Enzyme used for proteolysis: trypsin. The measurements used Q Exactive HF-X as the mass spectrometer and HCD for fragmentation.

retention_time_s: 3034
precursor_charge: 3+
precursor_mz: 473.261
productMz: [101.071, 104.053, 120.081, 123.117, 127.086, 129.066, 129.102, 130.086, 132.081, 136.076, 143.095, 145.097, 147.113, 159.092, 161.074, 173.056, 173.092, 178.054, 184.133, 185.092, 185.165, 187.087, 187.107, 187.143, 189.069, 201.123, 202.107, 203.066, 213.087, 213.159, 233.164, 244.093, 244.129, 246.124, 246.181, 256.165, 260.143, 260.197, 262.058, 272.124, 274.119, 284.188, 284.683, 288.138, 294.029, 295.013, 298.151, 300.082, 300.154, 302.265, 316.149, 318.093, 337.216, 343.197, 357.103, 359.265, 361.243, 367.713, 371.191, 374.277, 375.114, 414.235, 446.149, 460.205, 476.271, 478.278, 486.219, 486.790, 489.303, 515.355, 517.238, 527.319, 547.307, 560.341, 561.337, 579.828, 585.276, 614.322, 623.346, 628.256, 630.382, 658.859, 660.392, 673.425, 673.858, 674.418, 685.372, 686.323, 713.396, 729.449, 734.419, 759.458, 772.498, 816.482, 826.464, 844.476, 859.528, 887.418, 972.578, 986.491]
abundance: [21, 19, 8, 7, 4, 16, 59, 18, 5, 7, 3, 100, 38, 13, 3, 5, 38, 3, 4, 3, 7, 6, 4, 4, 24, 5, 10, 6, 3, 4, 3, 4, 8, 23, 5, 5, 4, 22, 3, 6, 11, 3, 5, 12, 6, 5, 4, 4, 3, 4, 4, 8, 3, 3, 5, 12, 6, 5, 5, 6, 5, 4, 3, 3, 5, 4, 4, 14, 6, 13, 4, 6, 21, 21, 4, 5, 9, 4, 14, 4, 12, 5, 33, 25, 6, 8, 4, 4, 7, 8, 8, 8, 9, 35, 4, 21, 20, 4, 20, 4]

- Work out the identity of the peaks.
  147.113 [y1 +K], 260.197 [y2 +I], 359.265 [y3 +V], 515.355 [y5 +GV], 630.382 [y6 +D], 729.449 [y7 +V], 844.476 [y8 +D], 972.578 [y9 +K], 486.790 [y9^2+], 579.828 [y10^2+ +W], 623.346 [y11^2+ +S], 658.859 [y12^2+ +A], 173.092 [b2 +TA], 129.102 [y1-H2O], 130.086 [y1-NH3], 826.464 [y8-H2O], 478.278 [y9-NH3^2+], 145.097 [a2], 256.165 [internal-GVV], 272.124 [internal-VDG], 343.197 [internal-KDV], 371.191 [internal-VDGV], 517.238 [internal-SWKD], 159.092 [Imm-W]

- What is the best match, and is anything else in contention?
  - TASWKDVDGVVIK (confidence 0.99)

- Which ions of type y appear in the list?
  y1, y2, y3, y5, y6, y7, y8, y9, y10, y11 and y12.

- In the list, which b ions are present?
  b2.

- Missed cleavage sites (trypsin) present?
  1, C-terminal to K5.